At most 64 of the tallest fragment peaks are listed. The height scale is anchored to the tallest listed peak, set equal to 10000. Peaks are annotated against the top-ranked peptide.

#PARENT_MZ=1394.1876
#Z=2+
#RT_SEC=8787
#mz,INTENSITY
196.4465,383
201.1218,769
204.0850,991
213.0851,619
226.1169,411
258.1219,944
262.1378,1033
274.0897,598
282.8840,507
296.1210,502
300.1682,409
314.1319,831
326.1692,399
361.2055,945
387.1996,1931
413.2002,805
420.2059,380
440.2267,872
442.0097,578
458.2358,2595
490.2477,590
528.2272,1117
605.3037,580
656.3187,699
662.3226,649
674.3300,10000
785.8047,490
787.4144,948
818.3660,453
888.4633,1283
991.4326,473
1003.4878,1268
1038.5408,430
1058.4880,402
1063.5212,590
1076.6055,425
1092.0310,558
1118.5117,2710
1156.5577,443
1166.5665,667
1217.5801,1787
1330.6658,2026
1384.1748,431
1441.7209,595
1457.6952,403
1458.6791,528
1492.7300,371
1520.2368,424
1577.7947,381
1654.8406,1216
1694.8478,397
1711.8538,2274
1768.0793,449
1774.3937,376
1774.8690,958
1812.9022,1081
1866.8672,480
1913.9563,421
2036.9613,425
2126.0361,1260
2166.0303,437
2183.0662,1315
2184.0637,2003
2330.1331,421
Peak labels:
262.1378: y2 +DK
361.2055: y3 +V
490.2477: y4 +E
674.3300: y6 +PS
787.4144: y7 +L
888.4633: y8 +T
1003.4878: y9 +D
1118.5117: y10 +D
1217.5801: y11 +V
1330.6658: y12 +L
1654.8406: y15 +PNI
1711.8538: y16 +G
1812.9022: y17 +T
1913.9563: y18 +T
2126.0361: y20 +PD
1063.5212: y20²⁺
2183.0662: y21 +G
1092.0310: y21²⁺
2330.1331: y22 +F
201.1218: b2 +SI
387.1996: b3 +W
458.2358: b4 +A
605.3037: b5 +F
662.3226: b6 +G
1457.6952: b14
656.3187: y6-H2O
1694.8478: y16-NH3
2166.0303: y21-NH3
1156.5577: y22-H2O²⁺
440.2267: b4-H2O
1058.4880: b10-H2O
213.0851: int. PD
258.1219: int. WA
296.1210: int. PDT-H2O
300.1682: int. IW
314.1319: int. PDT
413.2002: int. PSEV
528.2272: int. PSEVD
2184.0637: y21 M+1
Leading candidate: SIWAFGPDTTGPNILVDDTLPSEVDK (prob. 99%)
Modifications: none; Precursor error: -1.6 ppm; Bond coverage: 19 of 25; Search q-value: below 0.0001

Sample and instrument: Sample source (organism): Sparus aurata. Recorded for this sample: material: skin mucus; treatment: repeated net-handling. Proteolysis was carried out with trypsin. The measurements were made on Q Exactive.